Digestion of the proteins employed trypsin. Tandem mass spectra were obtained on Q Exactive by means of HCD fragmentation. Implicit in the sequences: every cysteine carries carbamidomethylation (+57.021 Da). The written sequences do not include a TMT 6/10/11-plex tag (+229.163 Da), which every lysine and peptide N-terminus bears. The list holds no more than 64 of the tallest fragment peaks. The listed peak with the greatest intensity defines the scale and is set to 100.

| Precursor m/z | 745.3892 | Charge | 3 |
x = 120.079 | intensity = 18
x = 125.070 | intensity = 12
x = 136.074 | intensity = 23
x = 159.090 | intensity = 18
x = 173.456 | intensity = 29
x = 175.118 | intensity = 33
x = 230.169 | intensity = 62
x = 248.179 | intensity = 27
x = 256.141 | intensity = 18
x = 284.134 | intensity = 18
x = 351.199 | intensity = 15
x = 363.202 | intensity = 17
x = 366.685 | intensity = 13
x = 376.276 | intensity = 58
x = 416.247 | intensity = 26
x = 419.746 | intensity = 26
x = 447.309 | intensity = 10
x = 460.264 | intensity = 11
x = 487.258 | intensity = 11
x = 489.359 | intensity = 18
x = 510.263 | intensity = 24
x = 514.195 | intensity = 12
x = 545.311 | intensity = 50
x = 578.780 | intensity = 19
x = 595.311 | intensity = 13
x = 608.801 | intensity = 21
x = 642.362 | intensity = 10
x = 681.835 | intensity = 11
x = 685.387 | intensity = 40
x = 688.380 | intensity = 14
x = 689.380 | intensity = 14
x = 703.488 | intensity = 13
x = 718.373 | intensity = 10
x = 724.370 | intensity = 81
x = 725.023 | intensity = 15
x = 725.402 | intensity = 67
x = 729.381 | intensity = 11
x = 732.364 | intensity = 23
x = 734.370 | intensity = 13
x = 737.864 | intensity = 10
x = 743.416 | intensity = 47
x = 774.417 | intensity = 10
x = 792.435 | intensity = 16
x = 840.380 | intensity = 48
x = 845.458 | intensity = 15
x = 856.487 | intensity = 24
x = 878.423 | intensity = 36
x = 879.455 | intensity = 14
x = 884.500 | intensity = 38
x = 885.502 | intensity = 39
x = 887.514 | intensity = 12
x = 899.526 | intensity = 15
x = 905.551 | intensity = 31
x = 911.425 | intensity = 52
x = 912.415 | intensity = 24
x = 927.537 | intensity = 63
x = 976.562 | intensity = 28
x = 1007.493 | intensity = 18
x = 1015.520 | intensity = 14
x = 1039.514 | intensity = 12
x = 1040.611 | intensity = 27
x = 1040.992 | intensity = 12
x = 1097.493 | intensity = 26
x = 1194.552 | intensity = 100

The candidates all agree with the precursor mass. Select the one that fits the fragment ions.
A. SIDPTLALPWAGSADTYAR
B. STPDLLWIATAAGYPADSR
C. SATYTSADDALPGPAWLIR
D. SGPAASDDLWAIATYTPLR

SIDPTLALPWAGSADTYAR, labeled A.

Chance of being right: 99%
Labelled peaks: {"y11": 1194.552, "b5-H2O": 725.402, "b7": 927.537, "tag ion": 230.169, "y9": 911.425, "b3": 545.311, "y8": 840.380, "b5": 743.416, "y1": 175.118, "b8": 1040.611, "y10": 1097.493, "y4": 510.263, "b6": 856.487, "immonium Y": 136.074, "immonium W": 159.090, "y14-NH3^2": 737.864, "b4": 642.362}